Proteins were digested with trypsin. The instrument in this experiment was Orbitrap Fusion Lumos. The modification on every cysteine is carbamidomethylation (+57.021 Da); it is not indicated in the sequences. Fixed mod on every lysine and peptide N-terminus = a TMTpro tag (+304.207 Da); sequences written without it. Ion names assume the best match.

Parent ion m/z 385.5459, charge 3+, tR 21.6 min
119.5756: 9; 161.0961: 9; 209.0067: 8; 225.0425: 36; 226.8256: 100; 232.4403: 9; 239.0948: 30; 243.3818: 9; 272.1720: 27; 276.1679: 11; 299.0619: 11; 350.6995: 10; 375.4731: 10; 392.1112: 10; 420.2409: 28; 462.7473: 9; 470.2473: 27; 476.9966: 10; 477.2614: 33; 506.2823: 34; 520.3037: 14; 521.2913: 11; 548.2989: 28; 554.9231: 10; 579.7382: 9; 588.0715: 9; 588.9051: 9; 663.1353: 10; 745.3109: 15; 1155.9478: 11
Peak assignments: {"272.1720": "y2 +PR", "506.2823": "y4 +PH", "420.2409": "b1 +D", "477.2614": "b2 +G", "548.2989": "b3 +A", "520.3037": "a3"}
Top hit: DGATPHPR
How sure: probable
PTMs: only the fixed ones
Chemical formula: C43[13C]7H80N14[15N]2O15
Intensity explained: 29%
Bond coverage: 5 of 7
Observed mass: 1153.616 Da
Residues whose order the peaks leave open: P5-H6, P7-R8